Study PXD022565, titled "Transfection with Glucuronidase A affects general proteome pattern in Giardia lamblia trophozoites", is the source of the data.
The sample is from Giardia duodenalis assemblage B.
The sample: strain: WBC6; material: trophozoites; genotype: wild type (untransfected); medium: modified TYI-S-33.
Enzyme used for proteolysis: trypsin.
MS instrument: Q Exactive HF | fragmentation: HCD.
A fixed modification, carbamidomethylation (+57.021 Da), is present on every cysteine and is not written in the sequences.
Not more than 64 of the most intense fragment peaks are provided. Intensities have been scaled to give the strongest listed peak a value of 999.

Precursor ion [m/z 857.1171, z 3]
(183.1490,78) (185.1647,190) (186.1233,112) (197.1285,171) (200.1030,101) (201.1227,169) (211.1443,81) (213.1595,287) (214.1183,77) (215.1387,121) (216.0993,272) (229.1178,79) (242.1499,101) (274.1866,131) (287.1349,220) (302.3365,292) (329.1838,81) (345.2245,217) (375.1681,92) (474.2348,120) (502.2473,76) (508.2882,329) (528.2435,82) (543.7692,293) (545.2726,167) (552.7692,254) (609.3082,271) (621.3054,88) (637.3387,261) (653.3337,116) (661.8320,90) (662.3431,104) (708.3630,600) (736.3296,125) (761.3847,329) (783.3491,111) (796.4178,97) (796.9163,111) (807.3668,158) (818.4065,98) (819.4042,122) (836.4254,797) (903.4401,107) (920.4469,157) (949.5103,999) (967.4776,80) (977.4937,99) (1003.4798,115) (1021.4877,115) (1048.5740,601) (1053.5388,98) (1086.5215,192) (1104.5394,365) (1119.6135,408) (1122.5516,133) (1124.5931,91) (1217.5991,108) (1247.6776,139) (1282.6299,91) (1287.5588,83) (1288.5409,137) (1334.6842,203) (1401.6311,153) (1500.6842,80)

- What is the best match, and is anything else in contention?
  APYNVFDLTTISQAVLQAEYAVR [99%]

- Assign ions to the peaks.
  185.16 -> VL-CO internal, 186.12 -> NV-CO internal, 197.13 -> LT-H2O internal, 200.10 -> QA internal, 201.12 -> IS internal, 213.16 -> VL internal, 214.12 -> NV internal, 215.14 -> LT internal, 216.10 -> SQ internal, 229.12 -> DL internal, 242.15 -> LQ internal, 274.19 -> y2, 287.13 -> SQA internal, 329.18 -> ISQ internal, 345.22 -> y3, 375.17 -> PYN internal, 474.23 -> PYNV internal, 508.29 -> y4, 528.24 -> b5-NH3, 545.27 -> b5, 621.31 -> PYNVF internal, 637.34 -> y5, 708.36 -> y6, 736.33 -> PYNVFD internal, 807.37 -> b7, 818.41 -> y7-H2O, 819.40 -> y7-NH3, 836.43 -> y7, 903.44 -> b8-NH3, 920.45 -> b8, 949.51 -> y8, 1003.48 -> b9-H2O, 1021.49 -> b9, 1048.57 -> y9, 1104.54 -> b10-H2O, 1119.61 -> y10, 1122.55 -> b10, 1217.60 -> b11-H2O, 1247.68 -> y11, 1334.68 -> y12